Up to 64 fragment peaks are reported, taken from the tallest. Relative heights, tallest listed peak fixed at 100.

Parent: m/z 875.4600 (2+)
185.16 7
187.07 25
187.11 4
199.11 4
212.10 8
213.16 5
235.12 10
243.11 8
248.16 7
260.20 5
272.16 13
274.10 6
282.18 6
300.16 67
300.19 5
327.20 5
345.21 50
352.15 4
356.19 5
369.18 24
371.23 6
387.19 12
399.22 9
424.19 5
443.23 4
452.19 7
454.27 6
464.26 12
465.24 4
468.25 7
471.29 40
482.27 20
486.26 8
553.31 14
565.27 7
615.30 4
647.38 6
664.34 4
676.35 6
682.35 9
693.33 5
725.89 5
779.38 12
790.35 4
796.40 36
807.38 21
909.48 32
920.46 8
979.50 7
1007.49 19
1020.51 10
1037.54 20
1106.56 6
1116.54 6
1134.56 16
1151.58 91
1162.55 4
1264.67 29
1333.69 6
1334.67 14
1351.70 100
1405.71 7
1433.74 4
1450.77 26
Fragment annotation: y2 248.16, y3 345.21, y4 482.27, y5 553.31, y6 682.35, y7 796.40, y8 909.48, y9 1037.54, y10 1151.58, y11 1264.67, y12 1351.70, y12++ 676.35, y13 1450.77, y13++ 725.89, b2 187.07, b3 300.16, b4 399.22, b5 486.26, b13 1405.71, y3-H2O 327.20, y4-H2O 464.26, y6-H2O 664.34, y9-NH3 1020.51, y10-NH3 1134.56, y12-H2O 1333.69, y12-NH3 1334.67, y13-NH3 1433.74, b5-H2O 468.25, a3 272.16, a4 371.23, internal IV-CO 185.16, internal VS 187.11, internal PT 199.11, internal IV 213.16, internal HP 235.12, internal NQ 243.11, internal IVS-H2O 282.18, internal IVS 300.19, internal INQ 356.19, internal SINQ 443.23, internal NEAH 452.19
Candidate sequences:
* GEIVSINQINEAHPTK [99%]
Elemental formula: C75H124N22O26 | Monoisotopic mass: 1748.9057 Da | Share of listed intensity explained: 77% | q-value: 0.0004 | Protein's organism: Saccharomyces cerevisiae | Neutral mass: 1748.905 Da | Peptide ends: one end was not made by the enzyme

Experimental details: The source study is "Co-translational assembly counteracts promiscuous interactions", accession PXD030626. The analysed material came from Saccharomyces cerevisiae. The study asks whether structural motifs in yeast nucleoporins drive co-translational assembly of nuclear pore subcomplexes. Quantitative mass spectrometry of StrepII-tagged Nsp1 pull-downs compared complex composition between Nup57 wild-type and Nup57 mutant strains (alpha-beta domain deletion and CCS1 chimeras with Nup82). Sample details: material: affinity pull-down eluate. For digestion, trypsin was used. The measurements were made on Orbitrap Fusion Lumos. Where isotope peaks gave a fragment's charge, it was converted to its singly charged m/z.